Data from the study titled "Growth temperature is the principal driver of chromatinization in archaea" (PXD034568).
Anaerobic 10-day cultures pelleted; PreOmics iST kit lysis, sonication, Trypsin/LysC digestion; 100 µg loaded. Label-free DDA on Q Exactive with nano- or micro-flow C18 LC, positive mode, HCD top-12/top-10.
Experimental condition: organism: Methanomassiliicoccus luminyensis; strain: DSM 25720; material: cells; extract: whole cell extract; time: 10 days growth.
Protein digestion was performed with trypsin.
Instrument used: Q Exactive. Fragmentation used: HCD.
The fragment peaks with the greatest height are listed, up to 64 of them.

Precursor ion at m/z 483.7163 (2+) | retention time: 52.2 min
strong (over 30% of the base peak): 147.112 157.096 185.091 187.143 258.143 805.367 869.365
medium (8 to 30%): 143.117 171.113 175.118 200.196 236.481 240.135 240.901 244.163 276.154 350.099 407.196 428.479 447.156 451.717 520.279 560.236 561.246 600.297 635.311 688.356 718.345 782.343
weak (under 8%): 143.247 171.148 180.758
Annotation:
y_1: 147.112
a_2: 157.096
b_2: 185.091
y_2-H2O: 258.143
y_2: 276.154
internal SM[Oxidation]D: 350.099
y_3: 407.196
b_4: 447.156
precursor-CH4SO++: 451.717
y_4: 520.279
b_5: 560.236
y_5: 635.311
y_6-CH4SO: 718.345
y_6: 782.343
y_7: 869.365
Suggested sequence: PSM[Oxidation]DLMEK
Match probability: 99%
Elemental formula: C39H67N9O15S2
Calculated monoisotopic mass: 965.4198 Da
Explained intensity: 57%
Bond coverage: 7 of 7
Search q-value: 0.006
Precursor neutral mass: 965.418 Da
Order taken from the database: none